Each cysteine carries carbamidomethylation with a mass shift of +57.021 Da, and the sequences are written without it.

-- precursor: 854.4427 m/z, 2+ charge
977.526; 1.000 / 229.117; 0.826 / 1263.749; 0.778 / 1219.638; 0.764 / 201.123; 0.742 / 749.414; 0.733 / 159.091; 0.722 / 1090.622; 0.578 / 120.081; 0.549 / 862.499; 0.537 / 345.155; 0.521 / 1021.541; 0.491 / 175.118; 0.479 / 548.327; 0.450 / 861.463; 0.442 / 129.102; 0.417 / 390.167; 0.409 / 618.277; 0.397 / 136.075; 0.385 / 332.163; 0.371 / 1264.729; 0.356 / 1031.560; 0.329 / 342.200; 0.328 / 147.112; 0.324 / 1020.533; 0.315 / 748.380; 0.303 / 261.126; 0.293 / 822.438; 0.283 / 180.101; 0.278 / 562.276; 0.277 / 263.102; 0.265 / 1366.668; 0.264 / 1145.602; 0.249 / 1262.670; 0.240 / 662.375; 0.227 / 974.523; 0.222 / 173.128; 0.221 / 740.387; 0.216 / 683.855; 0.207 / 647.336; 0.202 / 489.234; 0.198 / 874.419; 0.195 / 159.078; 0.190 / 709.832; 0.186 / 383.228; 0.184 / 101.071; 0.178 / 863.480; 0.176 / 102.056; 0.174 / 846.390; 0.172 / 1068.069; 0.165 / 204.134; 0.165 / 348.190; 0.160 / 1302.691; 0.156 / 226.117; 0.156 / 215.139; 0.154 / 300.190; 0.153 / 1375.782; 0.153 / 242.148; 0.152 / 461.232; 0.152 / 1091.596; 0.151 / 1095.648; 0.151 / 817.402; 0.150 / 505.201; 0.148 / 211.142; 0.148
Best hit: VEIM(+15.99)ELDLSSLTSVR
Assignment confidence: 99%
PTMs: oxidation on M4 | Chemical formula: C72H126N18O27S | Theoretical neutral mass: 1706.8761 Da | Share of listed intensity explained: 41% | From protein: Uncharacterized protein (AXG93_230s1050, A0A176WPY4) | Protein positions: 82-96 | Species: Marchantia polymorpha | Residues the ladder does not order: V1-E2, S10-V14
Peak annotations: 102.056 [immonium E], 175.118 [y1], 201.123 [a2], 229.117 [b2], 342.200 [b3], 390.167 [internal EIM(+15.99)], 489.234 [b4], 618.277 [b5], 662.375 [y6], 683.855 [y12++], 740.387 [y13++], 749.414 [y7], 822.438 [precursor-CH4SO++], 846.390 [b7], 862.499 [y8], 977.526 [y9], 1090.622 [y10], 1219.638 [y11], 1302.691 [y12-CH4SO], 1366.668 [y12]

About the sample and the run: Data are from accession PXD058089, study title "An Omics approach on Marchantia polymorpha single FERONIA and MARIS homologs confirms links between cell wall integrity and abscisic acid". The sample derives from Marchantia polymorpha. The sample: run type: fraction series; material: thallus with rhizoids; pooled conditions: Tak-1, Tak-2, Mpfer-1, Mpmri-1; extract: strong cation exchange fractionation; fraction: SCX fraction 6. The protease used was trypsin. Instrument: Q Exactive Plus; fragmentation: HCD.